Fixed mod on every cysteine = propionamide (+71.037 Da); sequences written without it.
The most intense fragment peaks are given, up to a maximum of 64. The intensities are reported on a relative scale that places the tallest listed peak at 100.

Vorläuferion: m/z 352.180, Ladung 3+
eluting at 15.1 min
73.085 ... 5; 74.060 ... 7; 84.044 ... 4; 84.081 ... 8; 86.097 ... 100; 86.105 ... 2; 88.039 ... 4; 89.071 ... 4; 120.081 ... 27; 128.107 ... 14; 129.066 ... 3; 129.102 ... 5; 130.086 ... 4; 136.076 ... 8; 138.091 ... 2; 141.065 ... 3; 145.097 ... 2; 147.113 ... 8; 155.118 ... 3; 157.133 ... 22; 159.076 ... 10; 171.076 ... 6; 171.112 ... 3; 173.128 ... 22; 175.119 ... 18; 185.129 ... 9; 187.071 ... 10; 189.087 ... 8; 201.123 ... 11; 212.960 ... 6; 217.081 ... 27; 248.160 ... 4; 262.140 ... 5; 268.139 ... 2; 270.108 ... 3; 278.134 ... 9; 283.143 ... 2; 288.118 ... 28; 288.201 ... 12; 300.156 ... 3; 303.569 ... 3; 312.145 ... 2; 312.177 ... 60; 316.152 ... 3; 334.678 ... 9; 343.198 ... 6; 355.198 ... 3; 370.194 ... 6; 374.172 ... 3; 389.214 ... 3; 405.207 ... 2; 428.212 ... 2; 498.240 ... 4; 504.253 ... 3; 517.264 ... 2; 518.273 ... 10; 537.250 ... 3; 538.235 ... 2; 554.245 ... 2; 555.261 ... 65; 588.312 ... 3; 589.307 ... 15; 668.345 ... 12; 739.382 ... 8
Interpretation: VTDAIGADHR
Est. probability: 0.99
Modified residues: none | Formula: C43H71N15O16 | Explained intensity: 70% | Backbone bonds with an ion: 7 of 9 | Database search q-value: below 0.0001 | Organism: Bos taurus
Peak identities: imm. T at 74.060, imm. L/I at 86.097, imm. D at 88.039, int GA at 129.066, int AI-CO at 157.133, int DA-CO at 159.076, int IG at 171.112, a2 at 173.128, y1 at 175.119, int AI at 185.129, int DA at 187.071, int TD-CO at 189.087, b2 at 201.123, int TD at 217.081, int TDA-H2O at 270.108, y5++ at 278.134, int TDA at 288.118, int DAI at 300.156, y2 at 312.177, b3 at 316.152, y6++ at 334.678, y7++ at 370.194, y4 at 498.240, y5-H2O at 537.250, y5-NH3 at 538.235, y5 at 555.261, y6 at 668.345, y7 at 739.382

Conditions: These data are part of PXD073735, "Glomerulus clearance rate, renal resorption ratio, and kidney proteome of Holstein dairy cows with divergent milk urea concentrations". Sample origin: Bos taurus. Recorded for this sample: strain: German Holstein; material: kidney cortex and medulla; medium: total mixed ration, 15% crude protein. Protein cleavage by trypsin. The peptides were measured on Q Exactive HF.